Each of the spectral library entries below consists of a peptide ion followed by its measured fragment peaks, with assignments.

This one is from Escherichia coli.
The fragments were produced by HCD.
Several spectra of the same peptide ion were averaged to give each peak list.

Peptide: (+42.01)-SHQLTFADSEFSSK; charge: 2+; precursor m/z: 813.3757
120.081 | 22 immonium F
129.102 | 22 y1-H2O+
130.086 | 8 y1-NH3+
136.076 | 9
147.113 | 18 y1+
157.133 | 6
175.119 | 9
185.128 | 9
216.134 | 4 y2-H2O+
221.103 | 5
234.145 | 19 y2+
239.114 | 10 a2+
242.149 | 2 QL internal
249.098 | 36 b2-H2O+
266.125 | 20 HQ internal
267.109 | 57 b2+
284.135 | 34
321.177 | 24 y3+
367.172 | 10 a3+
377.157 | 9 b3-H2O+
395.168 | 100 b3+
468.246 | 24 y4+
480.257 | 5 a4+
508.252 | 38 b4+
591.289 | 17 b5-H2O+
597.289 | 5 y5+
609.300 | 13 b5+
684.320 | 22 y6+
738.357 | 8 b6-H2O+
748.854 | 8 y13++
799.347 | 14 y7+
804.864 | 11 p-NH3++
827.404 | 6 b7+
870.383 | 20 y8+
1017.453 | 26 y9+
1118.500 | 49 y10+
1231.585 | 39 y11+
1342.620 | 11 y12-NH3+
1359.643 | 15 y12+
Match confidence: 99%

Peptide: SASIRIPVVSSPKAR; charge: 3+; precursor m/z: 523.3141
90.095 | 41
91.055 | 5
92.564 | 11
101.071 | 12
110.072 | 31
112.087 | 8 immonium R-NH3
115.087 | 8
120.081 | 19
129.102 | 36
131.081 | 29 a2+
136.076 | 47
137.116 | 19
158.092 | 12 y1-NH3+
159.076 | 14 b2+
171.149 | 13
175.119 | 36 y1+
217.134 | 12
226.155 | 13
236.156 | 7 y4++
245.126 | 16
262.151 | 100
268.177 | 12
332.700 | 8
357.225 | 10 y3-NH3+
448.215 | 12
471.304 | 22 y4+
515.294 | 21 b5+
547.283 | 33
558.334 | 10 y5+
600.384 | 7 a6+
628.378 | 17 b6+
645.368 | 39 y6+
646.356 | 26
664.391 | 7
705.432 | 11 y13++
709.414 | 8
744.436 | 16 y7+
745.425 | 16
796.502 | 24 a8+
820.447 | 14
824.499 | 23 b8+
891.516 | 11
Match confidence: 99%

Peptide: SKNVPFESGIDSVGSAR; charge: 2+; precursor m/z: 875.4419
129.103 | 18
146.845 | 5
146.956 | 2
171.113 | 1 GI internal
175.120 | 5 y1+
181.098 | 1
186.124 | 6 NV-CO internal
198.124 | 3 b2-H2O+
208.109 | 2
214.119 | 4 NV internal
216.135 | 19 b2+
245.129 | 2 PF internal
271.141 | 1
280.166 | 2
312.167 | 4 b3-H2O+
313.152 | 2 b3-NH3+
314.174 | 2
314.219 | 2
315.204 | 1
325.188 | 2
330.178 | 14 b3+
341.183 | 2
342.215 | 2 KNV internal
353.183 | 4
370.210 | 14
374.173 | 2 PFE internal
384.226 | 1
390.211 | 3 y4+
394.210 | 3
401.253 | 11 a4+
411.236 | 3 b4-H2O+
412.221 | 8 b4-NH3+
429.247 | 25 b4+
576.312 | 12 y6+
617.316 | 5
653.328 | 3
661.325 | 8 y13++
691.337 | 3 y7+
704.369 | 6
710.859 | 3 y14++
802.408 | 2 b7+
837.411 | 2
861.445 | 5 y9+
866.435 | 2 p-H2O++
866.932 | 4 p-NH3++
948.477 | 10 y10+
1059.529 | 2
1077.520 | 5 y11+
1174.581 | 2 b11+
1224.588 | 6 y12+
1303.632 | 3 y13-H2O+
1321.643 | 100 y13+
1420.709 | 6 y14+
1534.753 | 6 y15+
Match confidence: 99%

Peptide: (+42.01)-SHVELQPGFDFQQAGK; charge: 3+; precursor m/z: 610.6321
127.087 | 7 PG-CO internal
129.066 | 10 AG internal
129.102 | 27 y1-H2O+
130.087 | 11 y1-NH3+
136.076 | 35
141.102 | 10
143.118 | 7
147.113 | 17 y1+
155.081 | 25 PG internal
157.134 | 7
161.074 | 5
169.097 | 11
169.133 | 5
171.113 | 5
175.119 | 15
183.149 | 10
185.128 | 5
186.124 | 7 y2-H2O+
197.128 | 6
200.140 | 7
201.123 | 7 VE-CO internal
204.134 | 19 y2+
211.144 | 5
215.139 | 5
223.108 | 13
229.118 | 5 VE internal
233.165 | 51
235.107 | 9 FD-CO internal
239.115 | 6 a2+
240.097 | 5
242.150 | 6 LQ internal
249.098 | 18 b2-H2O+
257.125 | 6 QQ internal
261.159 | 21
263.103 | 7 FD internal
267.109 | 61 b2+
274.155 | 7
275.172 | 15 y3+
276.134 | 6 FQ internal
301.187 | 16
302.151 | 6 PGF internal
338.183 | 10 a3+
355.070 | 27
366.177 | 51 b3+
385.220 | 5 y4-H2O+
386.203 | 10 y4-NH3+
403.231 | 11 y4+
417.176 | 22 PGFD internal
467.225 | 7 a4+
495.220 | 100 b4+
514.261 | 11 y5-NH3+
531.289 | 8 y5+
547.767 | 15 y10++
580.309 | 5 a5+
608.304 | 54 b5+
625.330 | 19
678.357 | 23 y6+
736.362 | 29 b6+
793.384 | 24 y7+
873.408 | 6 b8-NH3+
890.437 | 5 b8+
940.452 | 13 y8+
997.474 | 16 y9+
1094.527 | 21 y10+
Match confidence: 99%

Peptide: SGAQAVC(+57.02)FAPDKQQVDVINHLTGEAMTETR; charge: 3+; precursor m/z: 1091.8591
233.125 | 14
276.167 | 43 y2+
327.130 | 14 b4-NH3+
341.182 | 15 PDK internal
344.157 | 26 b4+
370.172 | 17
387.200 | 10 y3-H2O+
397.183 | 16 b5-H2O+
398.165 | 20 b5-NH3+
415.194 | 63 b5+
469.241 | 18 PDKQ internal
486.269 | 12 a6+
496.252 | 11 b6-H2O+
497.236 | 9 b6-NH3+
506.258 | 10 y4+
514.262 | 32 b6+
623.298 | 17 y11++
637.297 | 10 y5+
674.292 | 10 b7+
680.319 | 13 y12++
696.368 | 12 PDKQQV internal
708.334 | 25 y6+
736.861 | 7 y13++
786.396 | 15 y14++
811.393 | 14
821.360 | 11 b8+
837.377 | 8 y7+
851.897 | 9 b16++
892.397 | 18 b9+
893.414 | 10 b9+ 13C
894.398 | 43 y8+
910.462 | 12
921.109 | 9
954.466 | 21
977.469 | 8
995.446 | 100 y9+
1020.498 | 8
1023.548 | 9
1083.527 | 15 b20++
1085.553 | 25 y19++
1086.191 | 19 p-NH3+++
1108.531 | 58 y10+
1140.067 | 8 b21++
1182.586 | 10 y21-H2O++
1183.081 | 19 y21-NH3++
1189.530 | 8
1191.592 | 78 y21++
1218.600 | 9 y22-NH3++
1227.112 | 33 y22++
1228.594 | 13
1245.593 | 44 y11+
1300.647 | 23 y23++
1359.634 | 47 y12+
1372.150 | 18 y24-NH3++
1380.659 | 49 y24++
1422.184 | 7
1430.196 | 22 y25++
1465.714 | 14 y26++
1472.720 | 21 y13+
1571.784 | 16 y14+
1686.815 | 17 y15+
1702.789 | 10 b16+
1785.880 | 8 y16+
1914.938 | 9 b18+
Match confidence: 99%

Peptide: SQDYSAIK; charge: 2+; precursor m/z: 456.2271
70.030 | 11
70.066 | 25
72.081 | 40
74.061 | 7
84.045 | 15 immonium Q-NH3
84.081 | 53 immonium K-NH3
86.097 | 100 immonium L/I
87.056 | 10
88.040 | 15 immonium D
101.071 | 12 immonium Q
102.055 | 7
104.053 | 8
105.066 | 87
110.072 | 33
120.081 | 8
129.066 | 8
129.102 | 69 y1-H2O+
130.086 | 30 y1-NH3+
136.076 | 47 immonium Y
143.118 | 5
146.060 | 5
147.113 | 56 y1+
157.134 | 30
164.034 | 6
173.128 | 9
175.119 | 19
181.061 | 27
185.128 | 8
197.128 | 6
199.071 | 11 b2-NH3+
201.123 | 7 y4-NH3++
204.134 | 9
215.139 | 5
216.098 | 34 b2+
226.155 | 8
233.092 | 10
244.165 | 28
249.159 | 5
250.119 | 36
251.102 | 9
260.197 | 22 y2+
278.113 | 7
279.097 | 9
291.166 | 17 y5++
304.129 | 5
314.098 | 5 b3-NH3+
331.125 | 6 b3+
331.234 | 11 y3+
348.119 | 15 DYS-H2O internal
366.129 | 9 DYS internal
403.706 | 10 y7-H2O++
418.266 | 18 y4+
419.156 | 24
420.208 | 7
424.195 | 17
437.167 | 10 DYSA internal
439.198 | 5
459.150 | 10
521.257 | 26
530.188 | 8
581.330 | 16 y5+
634.341 | 20
696.356 | 43 y6+
807.388 | 18 y7-NH3+
Match confidence: 99%